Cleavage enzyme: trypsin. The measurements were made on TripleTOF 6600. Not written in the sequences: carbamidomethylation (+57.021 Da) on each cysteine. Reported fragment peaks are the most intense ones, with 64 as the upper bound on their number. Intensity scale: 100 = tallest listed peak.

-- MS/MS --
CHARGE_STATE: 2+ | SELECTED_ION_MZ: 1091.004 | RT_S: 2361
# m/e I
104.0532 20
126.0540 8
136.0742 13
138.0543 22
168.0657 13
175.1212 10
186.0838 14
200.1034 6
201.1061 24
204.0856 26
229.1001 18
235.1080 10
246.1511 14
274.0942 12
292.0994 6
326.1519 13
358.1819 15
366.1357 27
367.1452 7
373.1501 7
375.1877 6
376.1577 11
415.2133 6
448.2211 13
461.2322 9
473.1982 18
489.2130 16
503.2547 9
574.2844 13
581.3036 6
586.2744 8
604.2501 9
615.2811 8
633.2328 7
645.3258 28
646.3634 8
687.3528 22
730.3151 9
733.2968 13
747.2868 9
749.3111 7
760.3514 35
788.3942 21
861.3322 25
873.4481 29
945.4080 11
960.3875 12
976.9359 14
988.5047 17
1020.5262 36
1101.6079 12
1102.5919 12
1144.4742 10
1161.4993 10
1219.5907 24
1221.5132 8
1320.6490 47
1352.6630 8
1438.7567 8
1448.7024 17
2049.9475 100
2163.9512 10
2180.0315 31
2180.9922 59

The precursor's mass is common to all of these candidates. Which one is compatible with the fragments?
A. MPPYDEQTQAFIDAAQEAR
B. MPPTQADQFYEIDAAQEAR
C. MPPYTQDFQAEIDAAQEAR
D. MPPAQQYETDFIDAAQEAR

MPPYDEQTQAFIDAAQEAR, labeled A. A count of matched b and y ions gives 19 for A, 10 for B, 11 for C and 13 for D.

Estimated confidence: 99%
Peak annotations: imm M = 104.0532, imm Y = 136.0742, y1 = 175.1212, internal QA = 200.1034, a2 = 201.1061, b2 = 229.1001, b3 = 326.1519, internal PPYD = 473.1982, b4 = 489.2130, y4 = 503.2547, y5 = 574.2844, b5 = 604.2501, y6 = 645.3258, b6 = 733.2968, y7 = 760.3514, b7 = 861.3322, y8 = 873.4481, y17^2+ = 976.9359, y9 = 1020.5262, b10-17 = 1144.4742, b10 = 1161.4993, y11 = 1219.5907, y12 = 1320.6490, y13 = 1448.7024, y18 = 2049.9475, precursor = 2180.9922